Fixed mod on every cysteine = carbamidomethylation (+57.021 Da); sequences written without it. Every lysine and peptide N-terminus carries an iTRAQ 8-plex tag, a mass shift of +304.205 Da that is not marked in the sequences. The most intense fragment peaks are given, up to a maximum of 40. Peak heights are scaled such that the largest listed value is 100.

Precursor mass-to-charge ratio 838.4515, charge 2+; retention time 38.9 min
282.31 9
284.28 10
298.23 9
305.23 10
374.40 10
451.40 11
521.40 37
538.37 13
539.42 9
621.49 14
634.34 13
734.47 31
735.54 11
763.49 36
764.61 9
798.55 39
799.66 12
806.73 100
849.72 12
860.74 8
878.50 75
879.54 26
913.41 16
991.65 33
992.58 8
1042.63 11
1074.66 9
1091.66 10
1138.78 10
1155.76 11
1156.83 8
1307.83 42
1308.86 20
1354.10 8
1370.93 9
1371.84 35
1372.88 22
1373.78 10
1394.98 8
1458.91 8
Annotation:
y1 +K: 451.40
y2 +S: 538.37
y4 +IM[Oxidation]: 798.55
y6 +ED: 1042.63
y7 +L: 1155.76
b2 +SE: 521.40
b3 +L: 634.34
b4 +E: 763.49
b5 +D: 878.50
b6 +I: 991.65
b7 +M[Oxidation]: 1138.78
b4 iso1: 764.61
y4 iso1: 799.66
b5 iso1: 879.54
b6 iso1: 992.58
y7 iso1: 1156.83
ID: SELEDIM[Oxidation]SK
Certainty: confident
Runners-up: -
Formula: C57[13C]14H122N16[15N]2O25S
Monoisotopic mass: 1674.8960 Da
Bonds covered: 7 of 8
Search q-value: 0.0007
Observed mass: 1674.888 Da
Order taken from the database: S1-E2

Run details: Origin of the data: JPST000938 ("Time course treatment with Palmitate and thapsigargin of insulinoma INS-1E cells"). The sample derives from Rattus rattus. Proteins digested, iTRAQ 8-plex labelled, pooled, fractionated by liquid chromatography (fractions each run separately), analysed by LC-MS/MS on LTQ Orbitrap Velos. Sample conditions: material: INS-1E insulinoma cells; strain: INS-1E. Protease for the digest: trypsin. Fragmentation by CID; spectra measured on LTQ Orbitrap Velos. Low-resolution MS/MS; allow 0.5 m/z on fragment masses.